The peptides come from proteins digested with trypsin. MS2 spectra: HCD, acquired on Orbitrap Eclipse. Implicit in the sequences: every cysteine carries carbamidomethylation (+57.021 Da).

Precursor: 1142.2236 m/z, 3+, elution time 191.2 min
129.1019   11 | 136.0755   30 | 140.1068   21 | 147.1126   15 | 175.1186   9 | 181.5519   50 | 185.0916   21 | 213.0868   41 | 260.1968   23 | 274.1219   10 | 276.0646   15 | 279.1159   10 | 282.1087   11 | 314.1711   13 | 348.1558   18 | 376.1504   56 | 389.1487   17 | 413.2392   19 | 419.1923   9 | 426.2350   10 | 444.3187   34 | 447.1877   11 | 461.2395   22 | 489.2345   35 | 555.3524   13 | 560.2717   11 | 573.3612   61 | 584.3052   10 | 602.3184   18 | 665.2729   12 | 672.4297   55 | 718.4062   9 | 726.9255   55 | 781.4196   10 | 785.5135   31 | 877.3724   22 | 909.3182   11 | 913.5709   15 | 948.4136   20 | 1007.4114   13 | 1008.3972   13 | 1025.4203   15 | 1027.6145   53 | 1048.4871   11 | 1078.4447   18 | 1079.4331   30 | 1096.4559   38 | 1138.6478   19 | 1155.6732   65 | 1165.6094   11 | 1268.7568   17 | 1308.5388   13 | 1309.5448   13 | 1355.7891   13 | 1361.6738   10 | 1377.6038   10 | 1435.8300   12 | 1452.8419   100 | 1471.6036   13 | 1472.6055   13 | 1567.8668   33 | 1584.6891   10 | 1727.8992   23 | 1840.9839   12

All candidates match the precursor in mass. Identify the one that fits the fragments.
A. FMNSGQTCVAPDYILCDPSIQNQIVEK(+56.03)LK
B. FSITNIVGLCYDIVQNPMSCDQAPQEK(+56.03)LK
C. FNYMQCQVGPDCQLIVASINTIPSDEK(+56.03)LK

Candidate A. Per candidate, the matched b and y ions number 23 for A, 4 for B and 4 for C.

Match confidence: 0.90
Ions assigned: {"y1-H2O": 129.10, "imm(Y)": 136.08, "y1": 147.11, "int PS": 185.09, "int PD": 213.09, "y2": 260.20, "int LC": 274.12, "int CD": 276.06, "b2": 279.12, "int EK(+56.03)": 314.17, "int PDY": 376.15, "int LCD": 389.15, "int VEK(+56.03)": 413.24, "int PSIQ": 426.24, "y3": 444.32, "int APDY": 447.19, "int PDYI": 489.23, "y4-H2O": 555.35, "y4": 573.36, "int PDYIL": 602.32, "b6": 665.27, "y5": 672.43, "y12-NH3²⁺": 718.41, "y12²⁺": 726.93, "y6": 785.51, "b8-NH3": 909.32, "y7": 913.57, "b9-H2O": 1007.41, "b9-NH3": 1008.40, "b9": 1025.42, "y8": 1027.61, "b10-H2O": 1078.44, "b10-NH3": 1079.43, "b10": 1096.46, "y9-NH3": 1138.65, "y9": 1155.67, "y10": 1268.76, "b12": 1308.54, "b12 isotope": 1309.54, "y11": 1355.79, "y12": 1452.84, "b13": 1471.60, "b13 isotope": 1472.61, "y13": 1567.87, "b14": 1584.69, "y14": 1727.90, "y15": 1840.98}